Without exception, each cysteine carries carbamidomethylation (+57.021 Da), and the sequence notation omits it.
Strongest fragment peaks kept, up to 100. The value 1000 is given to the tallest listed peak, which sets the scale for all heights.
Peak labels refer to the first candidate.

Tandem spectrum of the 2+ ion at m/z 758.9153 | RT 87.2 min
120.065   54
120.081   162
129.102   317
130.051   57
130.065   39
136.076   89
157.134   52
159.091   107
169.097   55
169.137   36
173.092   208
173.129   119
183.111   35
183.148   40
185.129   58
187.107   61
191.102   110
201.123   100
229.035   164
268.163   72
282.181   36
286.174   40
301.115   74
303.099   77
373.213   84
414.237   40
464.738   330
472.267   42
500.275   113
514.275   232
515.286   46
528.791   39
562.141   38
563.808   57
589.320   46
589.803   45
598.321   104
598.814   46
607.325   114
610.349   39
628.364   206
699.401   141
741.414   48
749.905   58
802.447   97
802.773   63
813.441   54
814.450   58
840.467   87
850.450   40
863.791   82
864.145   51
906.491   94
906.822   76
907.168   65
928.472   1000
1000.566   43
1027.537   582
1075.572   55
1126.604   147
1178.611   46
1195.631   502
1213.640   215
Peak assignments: 120.065 y1+ | 157.134 internal-IA-CO | 169.097 b2-NH3+ | 173.092 y2-H2O+ | 173.129 internal-SL-CO | 183.111 internal-SL-H2O | 185.129 internal-IA | 187.107 internal-VS | 191.102 y2+ | 201.123 internal-SL | 268.163 b3-NH3+ | 286.174 y3-H2O+ | 301.115 internal-AND | 373.213 y4-H2O+ | 414.237 b4+ | 464.738 b9++ | 514.275 b10++ | 515.286 b5+ | 563.808 b11++ | 598.321 b12-H2O++ | 598.814 b12-NH3++ | 607.325 b12++ | 610.349 b6-H2O+ | 628.364 b6+ | 699.401 b7+ | 749.905 precursor-H2O++ | 813.441 b8+ | 928.472 b9+ | 1027.537 b10+ | 1126.604 b11+ | 1195.631 b12-H2O+ | 1213.640 b12+
Peptide matches:
1) KGVETIANDVVSLAT | 99%
Mods: none
Error: +1.1 ppm
Intensity explained: 68%
Backbone bonds with an ion: 11 of 14
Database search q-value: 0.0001
Precursor neutral mass: 1515.816 Da
Stretches of unproven order: K1-E4

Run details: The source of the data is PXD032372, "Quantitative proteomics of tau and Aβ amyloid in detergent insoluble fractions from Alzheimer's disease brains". Sample: Homo sapiens. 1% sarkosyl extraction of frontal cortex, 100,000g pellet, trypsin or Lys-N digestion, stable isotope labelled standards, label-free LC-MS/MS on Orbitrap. Sample conditions: material: frontal cortex; clinical group: Alzheimer's disease. Cleaved with Lys-N. Acquired on Orbitrap Eclipse with HCD.